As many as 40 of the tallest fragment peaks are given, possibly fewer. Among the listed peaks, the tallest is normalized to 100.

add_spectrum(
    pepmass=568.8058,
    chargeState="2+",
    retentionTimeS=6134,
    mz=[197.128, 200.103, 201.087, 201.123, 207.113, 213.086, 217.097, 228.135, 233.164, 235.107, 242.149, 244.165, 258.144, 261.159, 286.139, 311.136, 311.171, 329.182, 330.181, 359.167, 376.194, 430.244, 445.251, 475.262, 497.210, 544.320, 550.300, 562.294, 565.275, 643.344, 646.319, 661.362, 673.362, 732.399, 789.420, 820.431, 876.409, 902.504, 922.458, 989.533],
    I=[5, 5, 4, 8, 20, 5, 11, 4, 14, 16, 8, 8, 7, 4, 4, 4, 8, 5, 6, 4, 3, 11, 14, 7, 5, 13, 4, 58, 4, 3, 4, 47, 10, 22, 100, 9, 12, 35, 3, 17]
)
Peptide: FSLGAVSVNSR - firm, 99%
Formula: C49H81N15O16
Monoisotopic mass: 1135.5986 Da
Precursor error: -1.3 ppm
Share of listed intensity explained: 71%
Bonds covered: 8 of 10
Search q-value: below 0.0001
Protein: Uncharacterized protein (CT1940, Q8KB51)
Protein positions: 79-89
Organism: Chlorobaculum tepidum
Peaks accounted for:
y8 789.420
y5 562.294
y6 661.362
y9 902.504
y7 732.399
a2 207.113
y10 989.533
b2 235.107
b2-H2O 217.097
int(SL) 201.123
int(LGA) 242.149
int(SLG) 258.144
y4 475.262
b3-H2O 330.181
int(SLGA) 329.182
y3-NH3 359.167
int(GAV) 228.135
y3 376.194

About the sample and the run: This sample is of Chlorobaculum tepidum TLS origin. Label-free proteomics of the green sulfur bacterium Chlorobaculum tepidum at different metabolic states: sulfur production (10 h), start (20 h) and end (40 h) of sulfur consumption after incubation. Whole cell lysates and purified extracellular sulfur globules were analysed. Sample conditions: material: whole cell lysate; time: 40 hours post incubation. The peptides come from proteins digested with trypsin. Fragmentation by HCD.